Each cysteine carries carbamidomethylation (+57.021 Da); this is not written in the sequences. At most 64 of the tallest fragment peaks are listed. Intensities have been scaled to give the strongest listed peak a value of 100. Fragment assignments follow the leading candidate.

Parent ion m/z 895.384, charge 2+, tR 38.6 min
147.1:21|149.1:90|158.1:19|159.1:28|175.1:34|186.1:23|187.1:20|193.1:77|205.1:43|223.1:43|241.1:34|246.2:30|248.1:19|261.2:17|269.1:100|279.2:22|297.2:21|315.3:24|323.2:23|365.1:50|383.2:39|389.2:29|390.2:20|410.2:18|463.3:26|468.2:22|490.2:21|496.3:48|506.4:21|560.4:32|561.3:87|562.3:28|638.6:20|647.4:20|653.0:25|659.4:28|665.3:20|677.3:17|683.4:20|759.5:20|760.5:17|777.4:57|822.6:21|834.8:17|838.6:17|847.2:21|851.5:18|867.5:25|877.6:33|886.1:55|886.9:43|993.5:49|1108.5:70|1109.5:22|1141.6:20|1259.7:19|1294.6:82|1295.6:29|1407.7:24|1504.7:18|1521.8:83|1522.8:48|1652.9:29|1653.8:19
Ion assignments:
ion	m/z
y1-NH3	158.1
imm. W	159.1
y1	175.1
a2	241.1
b2	269.1
b3-H2O	365.1
b3	383.2
y7(2+)	389.2
a4	468.2
y4	490.2
b4	496.3
y5	561.3
y5 13C	562.3
y6-NH3	659.4
b5-NH3	665.3
y7	777.4
precursor-H2O(2+)	886.1
y9	993.5
y10	1108.5
y10 13C	1109.5
y11	1294.6
y11 13C	1295.6
y12	1407.7
y13-NH3	1504.7
y13	1521.8
y13 13C	1522.8
y14	1652.9
y14 13C	1653.8
Best match: HMNLWDTDTDASNNR (confident)
Calculated monoisotopic mass: 1788.7486 Da; Bond coverage: 10 of 14; Protein match: Uncharacterized protein (Tb08.5H5.480, Q57UJ2); Organism: Trypanosoma brucei; Residues the ladder does not order: T7-D8, T9-D10, S12-N14

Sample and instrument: Sample organism: Trypanosoma brucei. The sample: strain: procyclic form 29-13; material: mitochondrial extract; extract: streptavidin pulldown of biotinylated proteins; genotype: RESC8-TurboID, RESC14 RNAi. The digest was prepared with trypsin. The spectra come from Orbitrap Fusion Lumos, and fragmentation was by HCD. Expect fragment mass errors of up to 0.5 m/z.